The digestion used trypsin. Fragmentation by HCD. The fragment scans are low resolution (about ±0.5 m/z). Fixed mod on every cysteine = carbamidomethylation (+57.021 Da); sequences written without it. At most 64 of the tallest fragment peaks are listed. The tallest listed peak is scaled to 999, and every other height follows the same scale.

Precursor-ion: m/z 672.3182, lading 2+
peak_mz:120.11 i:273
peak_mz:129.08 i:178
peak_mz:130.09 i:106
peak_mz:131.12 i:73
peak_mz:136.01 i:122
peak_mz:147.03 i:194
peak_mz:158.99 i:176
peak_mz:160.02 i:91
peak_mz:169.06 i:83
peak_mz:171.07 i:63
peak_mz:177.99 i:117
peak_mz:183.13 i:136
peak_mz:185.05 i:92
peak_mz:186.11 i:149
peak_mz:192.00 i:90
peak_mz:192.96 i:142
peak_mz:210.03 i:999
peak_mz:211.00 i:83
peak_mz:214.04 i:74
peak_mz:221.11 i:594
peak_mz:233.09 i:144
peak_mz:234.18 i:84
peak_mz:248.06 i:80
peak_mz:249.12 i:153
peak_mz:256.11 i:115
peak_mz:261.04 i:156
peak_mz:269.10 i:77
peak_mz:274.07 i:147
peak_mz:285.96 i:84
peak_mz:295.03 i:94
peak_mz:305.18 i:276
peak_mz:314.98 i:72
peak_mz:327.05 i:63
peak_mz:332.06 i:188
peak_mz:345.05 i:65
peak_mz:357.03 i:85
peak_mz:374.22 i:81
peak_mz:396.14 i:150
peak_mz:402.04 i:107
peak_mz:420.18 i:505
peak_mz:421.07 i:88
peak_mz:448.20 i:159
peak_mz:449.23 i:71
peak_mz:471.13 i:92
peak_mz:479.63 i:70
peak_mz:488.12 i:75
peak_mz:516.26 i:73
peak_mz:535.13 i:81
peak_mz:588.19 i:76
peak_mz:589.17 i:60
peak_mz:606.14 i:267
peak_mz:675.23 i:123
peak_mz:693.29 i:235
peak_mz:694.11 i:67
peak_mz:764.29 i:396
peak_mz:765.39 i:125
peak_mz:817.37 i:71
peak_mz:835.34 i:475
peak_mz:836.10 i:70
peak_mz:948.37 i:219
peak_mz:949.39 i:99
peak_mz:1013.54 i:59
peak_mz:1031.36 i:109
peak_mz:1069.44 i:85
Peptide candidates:
* TFM[Oxidation]LAASWN[Deamidated]GTK, high
Molecular formula: C60H90N14O19S
Calculated monoisotopic mass: 1342.6227 Da
Mass error: -0.7 ppm
Intensity explained: 49%
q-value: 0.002
Ions assigned: 147.03 (y1), 248.06 (y2), 305.18 (y3), 420.18 (y4), 606.14 (y5), 693.29 (y6), 764.29 (y7), 835.34 (y8), 948.37 (y9), 249.12 (b2), 396.14 (b3), 129.08 (y1-H2O), 588.19 (y5-H2O), 675.23 (y6-H2O), 817.37 (y8-H2O), 221.11 (a2), 120.11 (imm F), 158.99 (imm W), 421.07 (y4 M+1), 694.11 (y6 M+1), 765.39 (y7 M+1), 949.39 (y9 M+1)